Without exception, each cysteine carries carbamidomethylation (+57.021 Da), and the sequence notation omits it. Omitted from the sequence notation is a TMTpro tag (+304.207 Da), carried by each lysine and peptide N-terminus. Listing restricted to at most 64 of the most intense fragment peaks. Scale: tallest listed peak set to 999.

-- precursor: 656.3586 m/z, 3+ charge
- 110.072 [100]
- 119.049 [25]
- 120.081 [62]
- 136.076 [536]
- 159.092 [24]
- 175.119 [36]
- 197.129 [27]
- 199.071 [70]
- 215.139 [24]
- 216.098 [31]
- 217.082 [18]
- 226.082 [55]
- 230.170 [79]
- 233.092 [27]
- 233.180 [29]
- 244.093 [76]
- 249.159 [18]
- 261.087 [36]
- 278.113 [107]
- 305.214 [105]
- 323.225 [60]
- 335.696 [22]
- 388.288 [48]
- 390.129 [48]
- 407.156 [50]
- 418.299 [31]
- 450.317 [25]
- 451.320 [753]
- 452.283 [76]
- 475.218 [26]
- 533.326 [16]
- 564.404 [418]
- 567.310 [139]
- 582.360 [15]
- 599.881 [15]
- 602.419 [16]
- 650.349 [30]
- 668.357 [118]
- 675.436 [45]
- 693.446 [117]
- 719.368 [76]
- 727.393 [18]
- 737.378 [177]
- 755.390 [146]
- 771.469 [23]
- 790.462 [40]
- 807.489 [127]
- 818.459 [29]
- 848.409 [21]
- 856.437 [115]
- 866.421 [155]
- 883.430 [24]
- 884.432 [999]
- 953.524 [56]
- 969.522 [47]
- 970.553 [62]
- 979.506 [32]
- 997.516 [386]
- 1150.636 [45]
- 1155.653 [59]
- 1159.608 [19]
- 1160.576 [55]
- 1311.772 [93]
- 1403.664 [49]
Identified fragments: 451.320 is y1, 564.404 is y2, 693.446 is y3, 807.489 is y4, 970.553 is y5, 452.283 is b1, 567.310 is b2, 668.357 is b3, 755.390 is b4, 884.432 is b5, 997.516 is b6, 1160.576 is b7, 1403.664 is b9, 675.436 is y3-H2O, 790.462 is y4-NH3, 953.524 is y5-NH3, 737.378 is b4-H2O, 866.421 is b5-H2O, 979.506 is b6-H2O, 727.393 is a4, 856.437 is a5, 969.522 is a6, 199.071 is DT-H2O internal, 216.098 is NE-CO internal, 217.082 is DT internal, 226.082 is NE-H2O internal, 244.093 is NE internal, 278.113 is YN internal, 407.156 is YNE internal, 120.081 is imm F, 136.076 is imm Y, 305.214 is tag ion
Candidate: FDTSEIYNELK (firm)
Modified residues: only the fixed ones
Molecular formula: C77[13C]14H141N15[15N]4O28
Calculated mass: 1966.0545 Da
Precursor mass error: -0.2 ppm
Bond coverage: 10 of 10
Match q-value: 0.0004

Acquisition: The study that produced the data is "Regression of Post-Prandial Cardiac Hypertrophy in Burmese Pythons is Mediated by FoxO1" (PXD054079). The sample comes from Python bivittatus. Sample conditions: material: heart ventricle tissue; mixed: pooled feeding timepoints (TMT multiplex). The sample was digested using trypsin. Tandem mass spectra were obtained on Q Exactive HF-X. Fragment peaks have been charge-reduced to 1+ wherever their charge could be determined.